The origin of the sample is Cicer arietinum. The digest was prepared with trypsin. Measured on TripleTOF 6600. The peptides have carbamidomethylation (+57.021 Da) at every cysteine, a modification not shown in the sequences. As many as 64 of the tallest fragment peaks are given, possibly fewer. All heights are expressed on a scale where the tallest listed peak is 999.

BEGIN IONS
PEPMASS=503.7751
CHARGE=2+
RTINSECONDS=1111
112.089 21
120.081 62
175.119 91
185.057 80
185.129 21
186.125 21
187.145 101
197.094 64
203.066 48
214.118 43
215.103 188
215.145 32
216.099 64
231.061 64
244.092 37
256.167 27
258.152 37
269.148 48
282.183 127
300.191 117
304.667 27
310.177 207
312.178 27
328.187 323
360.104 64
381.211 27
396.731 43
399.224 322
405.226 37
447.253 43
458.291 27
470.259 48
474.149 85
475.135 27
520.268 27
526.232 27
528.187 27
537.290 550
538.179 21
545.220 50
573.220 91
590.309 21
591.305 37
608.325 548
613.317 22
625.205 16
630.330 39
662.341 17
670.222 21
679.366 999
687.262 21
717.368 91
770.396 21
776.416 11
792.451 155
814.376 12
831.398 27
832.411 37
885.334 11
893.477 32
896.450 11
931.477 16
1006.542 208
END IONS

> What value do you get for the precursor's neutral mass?
Result 1005.536 Da; calc: (m/z − 1.00728) × 2.

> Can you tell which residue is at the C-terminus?
R, arginine.

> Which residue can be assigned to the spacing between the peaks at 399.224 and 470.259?
Here the gap is 71.035, a match for alanine (A) with its residue mass of 71.037.

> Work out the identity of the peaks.
112.089 imm. R-NH3, 175.119 y1+, 185.129 int. IA, 197.094 b2-H2O+, 215.103 b2+, 256.167 int. IAA, 269.148 y4++, 300.191 a3+, 304.667 y5++, 310.177 b3-H2O+, 312.178 y2+, 328.187 b3+, 381.211 b4-H2O+, 396.731 y7++, 399.224 b4+, 447.253 y8++, 470.259 b5+, 520.268 y4-NH3+, 537.290 y4+, 591.305 y5-NH3+, 608.325 y5+, 662.341 y6-NH3+, 679.366 y6+, 792.451 y7+, 1006.542 precursor+

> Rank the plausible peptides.
(+42.01)-ATIAAPQHR (99%)

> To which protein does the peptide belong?
T-complex protein 1 subunit delta (LOC101507513, A0A1S2Y8T2), residues 2 to 10.

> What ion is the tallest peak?
The peak at m/z 679.366 is y6+: the last 6 residues (AAPQHR), charge 1+.

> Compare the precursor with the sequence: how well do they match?
The theoretical value, m/z 503.7751, yields a relative error of +0.1 ppm.